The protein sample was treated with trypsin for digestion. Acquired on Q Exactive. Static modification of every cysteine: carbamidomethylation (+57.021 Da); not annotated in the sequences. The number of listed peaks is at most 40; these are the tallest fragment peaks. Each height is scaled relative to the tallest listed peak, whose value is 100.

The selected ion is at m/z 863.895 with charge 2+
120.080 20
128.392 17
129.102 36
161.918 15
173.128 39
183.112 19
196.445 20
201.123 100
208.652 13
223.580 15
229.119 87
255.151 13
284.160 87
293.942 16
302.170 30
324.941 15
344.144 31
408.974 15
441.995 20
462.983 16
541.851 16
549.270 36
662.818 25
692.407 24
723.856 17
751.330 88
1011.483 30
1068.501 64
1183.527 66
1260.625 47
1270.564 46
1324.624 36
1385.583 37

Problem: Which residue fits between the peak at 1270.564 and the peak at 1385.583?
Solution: Here the gap is 115.019, a match for aspartate (D) with its residue mass of 115.027.

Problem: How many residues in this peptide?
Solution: Its length is 15 residues.

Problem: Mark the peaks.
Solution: F immonium = 120.080, y1-H2O+ = 129.102, a2+ = 201.123, b2+ = 229.119, int. DID = 344.144, y4+ = 549.270, y6+ = 751.330, y8+ = 1011.483, y9+ = 1068.501, y10+ = 1183.527, y11+ = 1270.564, y12+ = 1385.583

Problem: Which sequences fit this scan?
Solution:
1) IDIDSN[+0.9840]GFISDCELK, high, 99%

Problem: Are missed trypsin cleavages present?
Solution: No.

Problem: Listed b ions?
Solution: b2.

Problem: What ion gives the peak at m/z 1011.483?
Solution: At m/z 1011.483: y8+, corresponding to the last 8 residues (FISDCELK), charge 1+.